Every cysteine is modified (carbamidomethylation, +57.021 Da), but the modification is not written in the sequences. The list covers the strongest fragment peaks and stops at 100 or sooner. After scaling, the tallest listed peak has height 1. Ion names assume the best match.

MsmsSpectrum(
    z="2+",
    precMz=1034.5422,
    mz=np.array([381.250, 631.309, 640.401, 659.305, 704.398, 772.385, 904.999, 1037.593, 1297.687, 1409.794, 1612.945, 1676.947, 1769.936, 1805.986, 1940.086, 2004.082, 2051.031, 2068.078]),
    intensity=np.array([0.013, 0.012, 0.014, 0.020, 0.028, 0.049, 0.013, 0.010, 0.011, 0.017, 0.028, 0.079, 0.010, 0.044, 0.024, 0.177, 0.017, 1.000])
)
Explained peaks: y6 = 704.40 | y12 = 1409.79 | y15 +PGL = 1676.95 | y16 +E = 1805.99 | b6 = 659.31 | b7 +I = 772.39 | y6-CH4SO = 640.40 | y15-CH4SO = 1612.95 | a6 = 631.31 | prec = 2068.08
Candidate: FDEPGLILM[Oxidation]GFKPTVM[Oxidation]LK, probability 90%
Modifications: oxidation on M9 and oxidation on M16
Monoisotopic mass: 2067.0785 Da
Matched intensity: 82%
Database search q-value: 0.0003
Source protein: X-ray repair cross-complementing protein 6 (Xrcc6, P23475)
Species: Mus musculus
Stretches of unproven order: F1-D2, P4-L6, L8-K12, P13-K18

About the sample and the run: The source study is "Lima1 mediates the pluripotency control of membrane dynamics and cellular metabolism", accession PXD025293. The analysed material came from Mus musculus. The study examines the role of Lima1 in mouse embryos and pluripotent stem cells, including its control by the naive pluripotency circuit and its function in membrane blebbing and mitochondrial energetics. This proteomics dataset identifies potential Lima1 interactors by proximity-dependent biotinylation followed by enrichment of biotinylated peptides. Conditions of this sample: treatment: proximity-dependent biotinylation of Lima1 interactors; extract: anti-biotin antibody enrichment of biotinylated peptides. The digest was prepared with trypsin. The peptides were measured on timsTOF Pro. Note that fragments of known charge are reported as if singly charged.